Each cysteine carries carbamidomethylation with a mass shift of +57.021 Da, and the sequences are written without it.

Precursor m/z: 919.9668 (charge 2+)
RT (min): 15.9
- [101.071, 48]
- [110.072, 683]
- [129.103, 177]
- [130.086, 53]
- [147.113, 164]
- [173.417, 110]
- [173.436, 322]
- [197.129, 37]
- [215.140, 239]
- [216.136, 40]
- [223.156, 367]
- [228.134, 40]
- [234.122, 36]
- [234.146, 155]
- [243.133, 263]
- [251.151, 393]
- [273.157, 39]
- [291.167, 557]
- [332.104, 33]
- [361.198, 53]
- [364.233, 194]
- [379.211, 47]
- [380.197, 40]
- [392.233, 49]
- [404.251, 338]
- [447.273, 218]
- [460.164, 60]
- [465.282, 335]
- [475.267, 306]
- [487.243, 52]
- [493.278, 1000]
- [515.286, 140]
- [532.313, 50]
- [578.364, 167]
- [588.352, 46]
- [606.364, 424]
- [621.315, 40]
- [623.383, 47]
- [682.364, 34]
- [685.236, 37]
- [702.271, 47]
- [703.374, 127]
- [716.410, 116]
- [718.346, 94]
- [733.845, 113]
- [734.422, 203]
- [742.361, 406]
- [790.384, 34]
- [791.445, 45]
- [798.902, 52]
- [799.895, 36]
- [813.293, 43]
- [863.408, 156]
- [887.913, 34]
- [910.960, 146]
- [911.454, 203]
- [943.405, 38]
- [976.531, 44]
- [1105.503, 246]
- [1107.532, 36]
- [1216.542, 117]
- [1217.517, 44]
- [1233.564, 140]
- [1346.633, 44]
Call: EILHIQGGQCGNQIGSK (prob. 0.99)
Precursor error: +4.7 ppm
Share of listed intensity explained: 86%
Bond coverage: 13 of 16
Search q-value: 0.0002
Precursor neutral mass: 1837.919 Da
Fragment matches: imm Q = 101.071, imm H = 110.072, y1-18 = 129.103, y1-17 = 130.086, y1 = 147.113, a2 = 215.140, y2-18 = 216.136, int. LH-28 = 223.156, y2 = 234.146, b2 = 243.133, int. LH = 251.151, y3-18 = 273.157, y3 = 291.167, int. CGN = 332.104, int. ILH = 364.233, int. HIQ = 379.211, y4 = 404.251, int. QCGN = 460.164, a4 = 465.282, b4-18 = 475.267, b4 = 493.278, y5-17 = 515.286, y5 = 532.313, a5 = 578.364, b5-18 = 588.352, b5 = 606.364, y7 = 703.374, b6-18 = 716.410, b13^2 = 718.346, y14-17^2 = 733.845, b6 = 734.422, y14^2 = 742.361, y15-17^2 = 790.384, b7 = 791.445, y15^2 = 798.902, y8 = 863.408, precursor-18^2 = 910.960, precursor-17^2 = 911.454, b9 = 976.531, y11 = 1105.503, y12-17 = 1216.542, y12 = 1233.564

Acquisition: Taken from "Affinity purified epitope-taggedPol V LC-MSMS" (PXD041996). The sample analysed here came from Arabidopsis thaliana. Sample details: strain: T87 cell line; material: cultured cells; genotype: stably expressing 3xFLAG-10xHis-NRPE1 and GFP; extract: anti-FLAG affinity purified Pol V complex; medium: JPL3 medium. Cleavage enzyme: trypsin. Setup: Q Exactive, HCD.